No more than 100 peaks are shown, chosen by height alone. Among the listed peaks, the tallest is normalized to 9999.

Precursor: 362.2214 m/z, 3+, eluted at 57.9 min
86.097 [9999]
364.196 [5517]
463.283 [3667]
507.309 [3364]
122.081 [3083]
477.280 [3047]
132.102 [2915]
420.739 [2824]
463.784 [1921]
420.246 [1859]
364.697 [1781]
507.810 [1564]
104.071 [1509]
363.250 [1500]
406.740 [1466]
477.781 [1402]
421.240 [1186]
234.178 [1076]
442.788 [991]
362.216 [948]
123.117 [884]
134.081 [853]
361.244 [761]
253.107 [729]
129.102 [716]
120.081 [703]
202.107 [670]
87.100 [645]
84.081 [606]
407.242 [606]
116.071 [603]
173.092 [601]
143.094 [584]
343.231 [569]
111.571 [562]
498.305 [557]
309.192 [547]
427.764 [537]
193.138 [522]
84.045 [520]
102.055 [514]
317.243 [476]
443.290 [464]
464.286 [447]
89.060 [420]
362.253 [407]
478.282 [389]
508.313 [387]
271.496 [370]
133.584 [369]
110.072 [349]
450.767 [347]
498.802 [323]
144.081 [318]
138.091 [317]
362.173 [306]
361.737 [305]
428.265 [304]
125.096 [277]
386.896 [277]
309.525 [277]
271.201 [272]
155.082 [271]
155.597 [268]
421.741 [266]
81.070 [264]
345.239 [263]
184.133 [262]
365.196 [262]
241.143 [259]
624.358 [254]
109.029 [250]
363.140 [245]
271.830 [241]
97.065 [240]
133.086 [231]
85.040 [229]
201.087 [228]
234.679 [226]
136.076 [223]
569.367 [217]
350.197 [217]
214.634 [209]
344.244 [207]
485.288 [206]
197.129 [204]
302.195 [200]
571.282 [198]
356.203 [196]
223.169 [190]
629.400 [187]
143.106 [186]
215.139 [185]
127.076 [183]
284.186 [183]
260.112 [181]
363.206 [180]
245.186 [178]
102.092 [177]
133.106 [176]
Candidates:
#1 AERVDRIIL (high, 99%)
Modifications: none
Chemical formula: C47H85N15O14
Share of listed intensity explained: 50%
Order taken from the database: R3-V4
Peaks accounted for: {"132.102": "y1", "245.186": "y2", "629.400": "y5", "442.788": "y7²⁺", "507.309": "y8²⁺", "201.087": "b2", "571.282": "b5", "364.196": "b6²⁺", "420.739": "b7²⁺", "477.280": "b8²⁺", "498.305": "y8-H2O²⁺", "173.092": "a2", "84.045": "imm. E-H2O", "86.097": "imm. L/I", "102.055": "imm. E", "87.100": "imm. L/I M+1", "133.106": "y1 M+1", "364.697": "b6²⁺ M+1", "365.196": "b6²⁺ M+2", "421.240": "b7²⁺ M+1", "421.741": "b7²⁺ M+2", "443.290": "y7²⁺ M+1", "477.781": "b8²⁺ M+1", "478.282": "b8²⁺ M+2", "498.802": "y8-H2O²⁺ M+1", "507.810": "y8²⁺ M+1", "508.313": "y8²⁺ M+2"}

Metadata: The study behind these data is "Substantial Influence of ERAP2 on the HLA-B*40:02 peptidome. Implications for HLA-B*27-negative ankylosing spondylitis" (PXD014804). The specimen is from Homo sapiens. Sample conditions: strain: HMy2.C1R transfected with HLA-B*40:02; material: B lymphoblastoid cells; extract: HLA class I-bound peptides (W6/32 immunoaffinity, acid elution). Was there a digestion step? No, the peptides were measured without protease treatment. Run on Q Exactive, fragmented with HCD.